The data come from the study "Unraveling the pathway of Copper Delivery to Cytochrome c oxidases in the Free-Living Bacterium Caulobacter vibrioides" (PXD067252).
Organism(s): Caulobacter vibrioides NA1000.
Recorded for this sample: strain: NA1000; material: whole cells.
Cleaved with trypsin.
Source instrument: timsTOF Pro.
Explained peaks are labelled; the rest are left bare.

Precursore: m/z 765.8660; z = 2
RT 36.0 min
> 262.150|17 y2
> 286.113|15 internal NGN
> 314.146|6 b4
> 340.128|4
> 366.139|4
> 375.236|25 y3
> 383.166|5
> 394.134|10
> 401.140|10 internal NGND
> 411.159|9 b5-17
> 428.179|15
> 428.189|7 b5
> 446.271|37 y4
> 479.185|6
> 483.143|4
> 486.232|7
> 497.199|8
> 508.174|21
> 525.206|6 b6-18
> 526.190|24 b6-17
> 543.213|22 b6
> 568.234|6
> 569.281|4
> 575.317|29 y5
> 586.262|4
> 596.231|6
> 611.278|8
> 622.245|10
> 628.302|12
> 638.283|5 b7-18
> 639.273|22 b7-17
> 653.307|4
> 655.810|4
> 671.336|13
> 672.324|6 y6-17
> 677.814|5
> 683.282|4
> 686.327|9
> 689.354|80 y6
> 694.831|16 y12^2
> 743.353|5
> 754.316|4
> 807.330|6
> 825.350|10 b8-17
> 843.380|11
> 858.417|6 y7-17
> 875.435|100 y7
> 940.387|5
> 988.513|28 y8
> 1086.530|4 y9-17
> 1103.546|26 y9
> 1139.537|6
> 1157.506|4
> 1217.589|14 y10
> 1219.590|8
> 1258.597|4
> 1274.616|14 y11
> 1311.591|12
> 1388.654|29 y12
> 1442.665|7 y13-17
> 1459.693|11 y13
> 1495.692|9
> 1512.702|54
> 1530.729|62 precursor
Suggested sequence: AANGNDLWNEALSR
ID confidence: 99%
Could also be: -
Modifications: none
Molecular formula: C64H99N21O23
Calculated mass: 1529.7223 Da
Matched intensity: 68%
Bond coverage: 12 of 13
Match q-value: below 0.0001
From protein: Beta-barrel assembly machine (BAM) protein BamB (bamB, A0A0H3C8T6)
Species: Caulobacter vibrioides
Observed mass: 1529.717 Da